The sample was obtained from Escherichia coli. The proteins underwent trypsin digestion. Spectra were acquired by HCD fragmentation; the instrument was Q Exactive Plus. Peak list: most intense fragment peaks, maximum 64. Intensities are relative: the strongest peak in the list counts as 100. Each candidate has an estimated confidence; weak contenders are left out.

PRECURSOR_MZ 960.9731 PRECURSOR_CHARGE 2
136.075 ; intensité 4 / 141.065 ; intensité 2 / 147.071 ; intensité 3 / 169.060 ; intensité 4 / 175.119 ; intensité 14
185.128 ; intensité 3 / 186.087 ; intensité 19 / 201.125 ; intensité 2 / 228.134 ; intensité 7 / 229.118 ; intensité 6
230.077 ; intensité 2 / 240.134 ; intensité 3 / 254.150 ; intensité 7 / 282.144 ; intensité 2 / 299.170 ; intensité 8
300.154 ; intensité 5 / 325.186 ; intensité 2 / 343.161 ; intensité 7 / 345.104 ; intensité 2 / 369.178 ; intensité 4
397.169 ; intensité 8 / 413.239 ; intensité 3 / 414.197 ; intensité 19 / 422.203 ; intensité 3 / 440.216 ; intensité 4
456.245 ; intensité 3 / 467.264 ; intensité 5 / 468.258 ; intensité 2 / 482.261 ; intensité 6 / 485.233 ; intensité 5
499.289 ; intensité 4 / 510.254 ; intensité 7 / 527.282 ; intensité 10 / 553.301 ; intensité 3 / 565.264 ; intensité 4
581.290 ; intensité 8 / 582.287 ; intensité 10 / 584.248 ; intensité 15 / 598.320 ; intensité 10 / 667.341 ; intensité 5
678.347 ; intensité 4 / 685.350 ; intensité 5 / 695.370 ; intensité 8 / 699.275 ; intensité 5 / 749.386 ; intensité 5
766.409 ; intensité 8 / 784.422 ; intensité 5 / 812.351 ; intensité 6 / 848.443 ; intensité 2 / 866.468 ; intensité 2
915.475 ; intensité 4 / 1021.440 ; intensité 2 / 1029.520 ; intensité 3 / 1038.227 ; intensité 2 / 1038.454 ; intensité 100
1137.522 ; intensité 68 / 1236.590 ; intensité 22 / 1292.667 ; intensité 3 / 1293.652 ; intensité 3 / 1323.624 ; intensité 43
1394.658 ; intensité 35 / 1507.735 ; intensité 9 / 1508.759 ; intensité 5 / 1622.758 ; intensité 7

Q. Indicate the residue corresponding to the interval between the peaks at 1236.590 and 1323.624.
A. The gap equals 87.034 and corresponds to serine (S), which has a residue mass of 87.032.

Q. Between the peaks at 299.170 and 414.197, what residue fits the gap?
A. Gap 115.027: aspartate (D), residue mass 115.027.

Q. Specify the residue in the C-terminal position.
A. Residue: arginine (R).

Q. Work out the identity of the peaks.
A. 175.119: y1 +R, 584.248: y4 +MYD, 699.275: y5 +D, 812.351: y6 +L, 1038.454: y8 +PE, 1137.522: y9 +V, 1236.590: y10 +V, 1323.624: y11 +S, 1394.658: y12 +A, 1507.735: y13 +L, 1622.758: y14 +D, 186.087: b2 +AN, 299.170: b3 +L, 414.197: b4 +D, 527.282: b5 +L, 598.320: b6 +A, 685.350: b7 +S, 784.422: b8 +V, 169.060: b2-NH3, 282.144: b3-NH3, 397.169: b4-NH3, 510.254: b5-NH3, 581.290: b6-NH3, 667.341: b7-H2O, 766.409: b8-H2O, 499.289: a5, 185.128: int. LA, 201.125: int. LD-CO, 228.134: int. NL, 229.118: int. LD, 300.154: int. DLA, 343.161: int. NLD, 413.239: int. LDLA, 456.245: int. NLDL, 136.075: imm(Y)

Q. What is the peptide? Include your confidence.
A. {"ANLDLASVVPELDMYDR": "99%"}

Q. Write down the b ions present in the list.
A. b2, b3, b4, b5, b6, b7 and b8.

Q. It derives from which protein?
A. Glucose-1-phosphate adenylyltransferase (glgC, P0A6V3), residues 286 to 302.